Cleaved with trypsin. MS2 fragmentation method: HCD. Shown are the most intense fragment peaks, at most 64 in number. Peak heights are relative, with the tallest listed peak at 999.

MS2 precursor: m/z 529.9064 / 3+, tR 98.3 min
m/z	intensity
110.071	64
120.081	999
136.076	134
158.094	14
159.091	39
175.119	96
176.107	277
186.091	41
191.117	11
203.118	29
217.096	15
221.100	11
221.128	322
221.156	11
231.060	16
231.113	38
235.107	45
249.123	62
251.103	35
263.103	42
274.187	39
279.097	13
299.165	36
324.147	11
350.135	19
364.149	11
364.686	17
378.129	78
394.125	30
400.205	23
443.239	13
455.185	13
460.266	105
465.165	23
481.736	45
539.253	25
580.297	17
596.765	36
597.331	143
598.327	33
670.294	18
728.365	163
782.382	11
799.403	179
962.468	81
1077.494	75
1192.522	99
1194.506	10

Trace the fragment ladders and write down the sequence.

The precursor at m/z 529.9064 with charge 3+ has a neutral mass of 1586.697 Da.

From a start of water plus a proton (19.018), the y ions read from the C-terminal end:
y1 175.119: +156.101 = R
y2 274.187: +99.068 = V
y3 460.266: +186.079 = W
y4 597.331: +137.065 = H
y5 728.365: +131.034 = M
y6 799.403: +71.038 = A
y7 962.468: +163.065 = Y
y8 1077.494: +115.026 = D
y9 1192.522: +115.028 = D
From the last y ion to the intact peptide (MH+): 395.18 = unidentified residues

What the steps support is {395.18}DDYAMHWVR; they leave the rest open.

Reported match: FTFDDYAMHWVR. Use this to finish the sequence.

The gap of 395.18 is FTF, calculated 395.185.
Whole peptide: calculated 1586.698 Da, measured 1586.697.

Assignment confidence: 0.99
Annotation: imm. F 120.081, a2 221.128, y6 799.403, y5 728.365, y4 597.331, imm. Y 136.076, y3 460.266, y9 1192.522, y1 175.119, y7 962.468, FDD internal 378.129, y8 1077.494, imm. H 110.071, b2 249.123, y7²⁺ 481.736, YA internal 235.107, FD internal 263.103, y2 274.187, imm. W 159.091, b2-H2O 231.113, y9²⁺ 596.765, y4²⁺ 299.165, DY-CO internal 251.103, DDY internal 394.125, y8²⁺ 539.253, DDYA internal 465.165, y6²⁺ 400.205, DYA internal 350.135, y10²⁺ 670.294, y4-NH3 580.297, y5²⁺ 364.686, DD internal 231.060, y1-NH3 158.094, MHW internal 455.185, y3-NH3 443.239, DY internal 279.097, y6-NH3 782.382, HW internal 324.147, TFD internal 364.149